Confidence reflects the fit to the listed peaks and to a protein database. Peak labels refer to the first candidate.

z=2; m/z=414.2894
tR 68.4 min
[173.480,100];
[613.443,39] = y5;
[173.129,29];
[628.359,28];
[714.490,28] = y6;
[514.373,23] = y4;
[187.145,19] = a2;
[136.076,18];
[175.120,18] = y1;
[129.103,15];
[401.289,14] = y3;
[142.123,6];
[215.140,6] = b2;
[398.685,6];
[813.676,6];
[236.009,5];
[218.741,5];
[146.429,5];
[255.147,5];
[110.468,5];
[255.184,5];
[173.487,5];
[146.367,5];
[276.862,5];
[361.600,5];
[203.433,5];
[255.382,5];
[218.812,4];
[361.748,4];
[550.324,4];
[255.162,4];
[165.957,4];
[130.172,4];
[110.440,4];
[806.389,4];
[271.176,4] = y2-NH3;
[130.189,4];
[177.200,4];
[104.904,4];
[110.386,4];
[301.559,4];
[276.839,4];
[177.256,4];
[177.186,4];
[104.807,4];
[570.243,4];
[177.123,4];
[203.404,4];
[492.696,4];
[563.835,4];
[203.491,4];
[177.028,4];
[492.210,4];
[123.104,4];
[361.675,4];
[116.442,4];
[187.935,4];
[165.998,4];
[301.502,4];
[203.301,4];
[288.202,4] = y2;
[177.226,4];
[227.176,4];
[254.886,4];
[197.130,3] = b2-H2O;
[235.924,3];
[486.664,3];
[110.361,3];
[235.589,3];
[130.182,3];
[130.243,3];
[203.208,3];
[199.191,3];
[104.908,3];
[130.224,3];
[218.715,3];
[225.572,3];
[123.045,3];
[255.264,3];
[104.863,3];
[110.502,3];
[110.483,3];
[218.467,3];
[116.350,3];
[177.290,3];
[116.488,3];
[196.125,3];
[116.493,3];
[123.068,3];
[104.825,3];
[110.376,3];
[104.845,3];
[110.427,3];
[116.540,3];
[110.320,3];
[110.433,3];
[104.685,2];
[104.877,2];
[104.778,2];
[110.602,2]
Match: LTVLLLR (confidence 0.99)
Monoisotopic mass: 826.5640 Da
Protein match: Ribonuclease R (rnr, Q728Y5)
Protein positions: 621-627
Taxon: Nitratidesulfovibrio vulgaris
Precursor neutral mass: 826.564 Da

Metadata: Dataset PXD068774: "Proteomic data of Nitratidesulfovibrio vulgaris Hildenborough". The sample was obtained from Nitratidesulfovibrio vulgaris str. Hildenborough. Recorded for this sample: strain: Hildenborough DSM 644; material: whole cell pellet; treatment: no sulfamethoxazole; dose: 0 µM; medium: hydrogen, acetate, sulfate; time: day 31, late stationary phase; extract: tryptic digest of crude extract. Proteolytic enzyme: trypsin. The spectra come from Orbitrap Fusion, and fragmentation was by HCD.